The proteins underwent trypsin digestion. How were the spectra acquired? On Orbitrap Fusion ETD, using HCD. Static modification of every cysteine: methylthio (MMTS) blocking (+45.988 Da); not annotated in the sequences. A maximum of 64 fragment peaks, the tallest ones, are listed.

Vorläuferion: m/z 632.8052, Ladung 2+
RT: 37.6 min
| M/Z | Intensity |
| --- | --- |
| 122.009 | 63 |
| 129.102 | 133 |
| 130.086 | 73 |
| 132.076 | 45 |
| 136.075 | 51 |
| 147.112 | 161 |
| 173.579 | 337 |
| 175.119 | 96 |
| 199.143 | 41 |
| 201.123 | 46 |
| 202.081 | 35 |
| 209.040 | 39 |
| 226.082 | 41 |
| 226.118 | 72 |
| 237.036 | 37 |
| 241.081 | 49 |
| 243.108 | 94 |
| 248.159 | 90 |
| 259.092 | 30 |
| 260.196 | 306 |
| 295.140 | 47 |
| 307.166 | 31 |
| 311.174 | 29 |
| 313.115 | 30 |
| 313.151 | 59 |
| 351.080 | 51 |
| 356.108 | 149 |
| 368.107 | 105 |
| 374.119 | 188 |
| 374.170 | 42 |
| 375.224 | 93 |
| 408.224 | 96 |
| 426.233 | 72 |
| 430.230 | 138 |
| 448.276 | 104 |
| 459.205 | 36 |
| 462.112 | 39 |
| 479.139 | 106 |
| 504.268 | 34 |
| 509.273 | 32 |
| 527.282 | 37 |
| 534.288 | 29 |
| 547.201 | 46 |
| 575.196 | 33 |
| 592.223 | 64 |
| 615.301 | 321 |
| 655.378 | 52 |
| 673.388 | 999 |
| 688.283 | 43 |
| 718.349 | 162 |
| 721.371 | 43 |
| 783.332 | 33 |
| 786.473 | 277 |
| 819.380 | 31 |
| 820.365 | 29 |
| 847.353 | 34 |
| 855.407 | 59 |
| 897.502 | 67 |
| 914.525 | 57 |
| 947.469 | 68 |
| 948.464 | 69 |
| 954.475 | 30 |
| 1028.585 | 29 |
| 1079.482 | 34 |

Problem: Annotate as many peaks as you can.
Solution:
| m/z | ion |
|---|---|
| 147.11 | y1 +K |
| 248.16 | y2 +T |
| 448.28 | y4 +SI |
| 673.39 | y6 +PQ |
| 786.47 | y7 +L |
| 914.53 | y8 +Q |
| 237.04 | b2 +CS |
| 351.08 | b3 +N |
| 479.14 | b4 +Q |
| 592.22 | b5 +L |
| 129.10 | y1-H2O |
| 130.09 | y1-NH3 |
| 655.38 | y6-H2O |
| 897.50 | y8-NH3 |
| 462.11 | b4-NH3 |
| 575.20 | b5-NH3 |
| 122.01 | a1 |
| 209.04 | a2 |
| 295.14 | int PQS-H2O |
| 313.15 | int PQS |
| 426.23 | int LPQS |
| 430.23 | int QSIT |
| 527.28 | int PQSIT |

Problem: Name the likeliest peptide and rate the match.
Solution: CSNQLPQSITK (99%)

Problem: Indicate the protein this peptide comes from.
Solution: Fibrillin-1 (Fbn1, Q61554), residues 345 to 355.

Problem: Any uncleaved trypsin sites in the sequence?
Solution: Zero.